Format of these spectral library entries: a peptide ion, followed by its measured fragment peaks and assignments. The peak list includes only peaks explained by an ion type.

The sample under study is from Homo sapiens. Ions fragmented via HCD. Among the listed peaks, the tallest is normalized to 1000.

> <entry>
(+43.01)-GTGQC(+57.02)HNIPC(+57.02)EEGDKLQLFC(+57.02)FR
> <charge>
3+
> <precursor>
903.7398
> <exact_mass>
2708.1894
1. (133.04, 116) "immonium C(cam)"
2. (175.12, 260) "y1"
3. (202.08, 84) "b2"
4. (230.10, 136) "int PC(+57.02)-CO"
5. (241.09, 84) "b3-H2O"
6. (242.15, 74) "int LQ"
7. (244.13, 68) "int DK"
8. (252.11, 143) "int HN"
9. (258.09, 227) "int PC(+57.02)"
10. (259.10, 65) "b3"
11. (270.10, 54) "int C(+57.02)H-CO"
12. (287.14, 79) "int TGQ"
13. (298.10, 139) "int C(+57.02)H"
14. (305.16, 55) "y2-NH3"
15. (308.11, 87) "int FC(+57.02)"
16. (322.19, 85) "y2"
17. (365.19, 158) "int HNI"
18. (387.13, 206) "int PC(+57.02)E"
19. (412.14, 151) "int C(+57.02)HN"
20. (465.19, 90) "y3-NH3"
21. (482.22, 266) "y3"
22. (516.17, 176) "int PC(+57.02)EE"
23. (525.22, 89) "int C(+57.02)HNI"
24. (556.31, 208) "y8++"
25. (629.29, 533) "y4"
26. (642.33, 77) "y10++"
27. (684.25, 125) "b6"
28. (688.22, 258) "int PC(+57.02)EEGD"
29. (742.37, 582) "y5"
30. (770.30, 67) "a7"
31. (781.27, 156) "b7-NH3"
32. (798.29, 544) "b7"
33. (851.38, 77) "y13++"
34. (853.40, 114) "y6-NH3"
35. (870.43, 1000) "y6"
36. (883.39, 152) "a8"
37. (890.90, 70) "y14-H2O++"
38. (891.41, 90) "y14-NH3++"
39. (893.37, 69) "b8-H2O"
40. (894.35, 192) "b8-NH3"
41. (898.06, 75) "parent-NH3+++"
42. (899.92, 951) "y14++"
43. (911.38, 624) "b8"
44. (956.46, 73) "y15++"
45. (983.51, 776) "y7"
46. (1082.01, 66) "y17++"
47. (1082.51, 125) "y17++ M+1"
48. (1111.61, 218) "y8"
49. (1226.63, 93) "y9"
50. (1283.66, 262) "y10"
51. (1412.70, 164) "y11"
52. (1541.74, 147) "y12"
53. (1701.77, 70) "y13"
54. (1798.82, 267) "y14"
Posterior probability: 0.99

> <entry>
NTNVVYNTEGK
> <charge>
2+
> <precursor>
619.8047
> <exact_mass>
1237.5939
1. (129.10, 131) "y1-H2O"
2. (130.09, 31) "y1-NH3"
3. (136.08, 48) "immonium Y"
4. (147.11, 25) "y1"
5. (186.12, 221) "y2-H2O"
6. (188.10, 217) "a2"
7. (198.09, 112) "b2-H2O"
8. (199.07, 221) "b2-NH3"
9. (204.13, 207) "y2"
10. (214.12, 45) "int NV"
11. (216.10, 1000) "b2"
12. (231.10, 29) "int TE"
13. (278.11, 35) "int YN"
14. (312.13, 117) "b3-H2O"
15. (313.11, 59) "b3-NH3"
16. (315.17, 164) "y3-H2O"
17. (330.14, 151) "b3"
18. (333.18, 53) "y3"
19. (401.21, 23) "a4"
20. (411.20, 39) "b4-H2O"
21. (429.21, 175) "b4"
22. (434.22, 177) "y4"
23. (548.27, 137) "y5"
24. (693.32, 41) "y6-H2O"
25. (694.31, 35) "y6-NH3"
26. (711.33, 471) "y6"
27. (810.40, 458) "y7"
28. (909.46, 41) "y8"
29. (1023.51, 58) "y9"
Posterior probability: 0.99

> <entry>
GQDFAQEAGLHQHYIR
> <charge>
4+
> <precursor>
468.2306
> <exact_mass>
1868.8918
1. (110.07, 289) "immonium H"
2. (120.08, 507) "immonium F"
3. (129.07, 318) "int AG"
4. (136.08, 126) "immonium Y"
5. (169.06, 438) "b2-NH3"
6. (175.12, 140) "y1"
7. (186.09, 299) "b2"
8. (191.12, 69) "int FA-CO"
9. (200.10, 76) "int AQ"
10. (219.11, 63) "int FA"
11. (235.11, 1000) "int DF-CO"
12. (263.10, 388) "int DF"
13. (266.13, 93) "int HQ"
14. (284.09, 145) "b3-NH3"
15. (288.20, 80) "y2"
16. (301.11, 324) "b3"
17. (365.54, 84) "y9+++"
18. (427.22, 735) "y6++"
19. (451.27, 337) "y3"
20. (512.28, 817) "y8++"
21. (519.22, 299) "b5"
22. (539.29, 89) "y9-NH3++"
23. (547.80, 988) "y9++"
24. (588.33, 655) "y4"
25. (603.31, 539) "y10-H2O++"
26. (612.32, 589) "y10++"
27. (667.84, 557) "y11-NH3++"
28. (711.87, 570) "y12++"
29. (716.38, 691) "y5"
30. (853.45, 385) "y6"
Posterior probability: 0.99

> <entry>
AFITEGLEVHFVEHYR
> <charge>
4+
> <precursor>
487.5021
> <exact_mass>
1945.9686
1. (110.07, 140) "immonium H"
2. (120.08, 1000) "immonium F"
3. (136.08, 68) "immonium Y"
4. (143.12, 100) "int GL-CO"
5. (171.11, 90) "int GL"
6. (175.12, 195) "y1"
7. (187.14, 219) "int IT-CO"
8. (191.12, 889) "a2"
9. (197.13, 70) "int IT-H2O"
10. (203.10, 349) "int TE-CO"
11. (213.09, 32) "int TE-H2O"
12. (215.14, 139) "int IT"
13. (219.11, 397) "b2"
14. (231.10, 150) "int TE"
15. (237.13, 57) "int VH"
16. (243.13, 31) "int LE"
17. (288.12, 90) "int TEG"
18. (300.15, 121) "int EGL"
19. (338.18, 87) "y2"
20. (401.20, 28) "int ITEG"
21. (475.24, 164) "y3"
22. (494.25, 393) "y7++"
23. (513.25, 65) "int EVHF"
24. (543.78, 188) "y8++"
25. (599.29, 101) "y9-H2O++"
26. (604.28, 196) "y4"
27. (608.30, 179) "y9++"
28. (664.84, 62) "y10++"
29. (693.35, 676) "y11++"
30. (703.35, 300) "y5"
31. (748.87, 173) "y12-H2O++"
32. (757.87, 332) "y12++"
33. (799.40, 27) "y13-H2O++"
34. (808.40, 429) "y13++"
35. (850.42, 511) "y6"
36. (987.48, 420) "y7"
37. (1086.55, 110) "y8"
38. (1215.60, 24) "y9"
Posterior probability: 0.99

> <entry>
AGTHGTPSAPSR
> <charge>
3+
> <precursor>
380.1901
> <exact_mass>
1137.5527
1. (110.07, 51) "immonium H"
2. (112.09, 10) "immonium R-NH3"
3. (157.10, 28) "int PS-CO"
4. (158.09, 20) "y1-NH3"
5. (167.08, 38) "int PS-H2O"
6. (175.12, 197) "y1"
7. (180.11, 330) "y3++"
8. (185.09, 39) "int PS"
9. (195.09, 34) "int HG"
10. (202.12, 25) "a3"
11. (215.62, 17) "y4++"
12. (239.11, 18) "int TH"
13. (245.12, 33) "y2-NH3"
14. (254.12, 28) "b6-H2O++"
15. (262.15, 200) "y2"
16. (278.12, 22) "int GTH-H2O"
17. (296.13, 47) "int GTH"
18. (302.64, 28) "b7-H2O++"
19. (307.67, 61) "y6++"
20. (311.65, 45) "b7++"
21. (339.18, 22) "a4"
22. (341.19, 70) "y3-H2O"
23. (342.18, 97) "y3-NH3"
24. (346.16, 61) "b8-H2O++"
25. (349.16, 14) "b4-H2O"
26. (353.15, 12) "int GTHG"
27. (355.17, 30) "b8++"
28. (359.20, 1000) "y3"
29. (367.17, 49) "b4"
30. (406.18, 13) "b5-H2O"
31. (413.21, 13) "y4-NH3"
32. (424.19, 60) "b5"
33. (430.24, 249) "y4"
34. (446.23, 11) "y9-H2O++"
35. (497.25, 50) "y10-NH3++"
36. (499.26, 23) "y5-H2O"
37. (507.23, 134) "b6-H2O"
38. (517.27, 245) "y5"
39. (525.24, 269) "b6"
40. (596.32, 22) "y6-H2O"
41. (614.33, 68) "y6"
42. (681.33, 10) "a8"
43. (691.31, 243) "b8-H2O"
44. (709.33, 72) "b8"
45. (754.38, 14) "y8-H2O"
46. (762.35, 20) "b9-H2O"
47. (772.39, 17) "y8"
48. (780.36, 17) "b9"
Posterior probability: 0.99